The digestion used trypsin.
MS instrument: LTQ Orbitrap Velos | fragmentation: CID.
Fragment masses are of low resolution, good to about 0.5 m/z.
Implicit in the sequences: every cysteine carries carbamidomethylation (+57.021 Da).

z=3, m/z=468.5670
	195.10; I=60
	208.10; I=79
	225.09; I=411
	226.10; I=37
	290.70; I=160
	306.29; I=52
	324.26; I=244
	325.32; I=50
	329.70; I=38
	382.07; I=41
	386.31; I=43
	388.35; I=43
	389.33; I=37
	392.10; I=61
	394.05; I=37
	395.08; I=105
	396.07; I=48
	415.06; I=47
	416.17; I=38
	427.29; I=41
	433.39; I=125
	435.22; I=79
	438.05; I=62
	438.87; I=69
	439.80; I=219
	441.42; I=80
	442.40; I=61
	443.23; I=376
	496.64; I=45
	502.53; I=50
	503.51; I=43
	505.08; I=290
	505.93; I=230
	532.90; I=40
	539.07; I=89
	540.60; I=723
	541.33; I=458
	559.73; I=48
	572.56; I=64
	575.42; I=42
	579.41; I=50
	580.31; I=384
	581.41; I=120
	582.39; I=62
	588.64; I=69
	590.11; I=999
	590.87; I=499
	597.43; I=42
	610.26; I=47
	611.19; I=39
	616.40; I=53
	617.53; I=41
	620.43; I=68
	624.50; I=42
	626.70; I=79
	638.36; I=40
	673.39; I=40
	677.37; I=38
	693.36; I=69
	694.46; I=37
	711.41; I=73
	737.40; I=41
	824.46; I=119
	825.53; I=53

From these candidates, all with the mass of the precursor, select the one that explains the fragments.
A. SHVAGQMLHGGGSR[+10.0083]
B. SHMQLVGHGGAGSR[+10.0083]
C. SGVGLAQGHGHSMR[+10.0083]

Option A: SHVAGQMLHGGGSR[+10.0083].

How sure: 99%
Fragment annotation:
y4: 386.31
y5: 443.23
y10++: 505.08
y11++: 540.60
y12++: 590.11
y13+++: 439.80
b2: 225.09
b3: 324.26
b4: 395.08
b7: 711.41
b13++: 610.26
b6++ or y6++: 290.70
y6 or b6: 580.31
y8 or b8: 824.46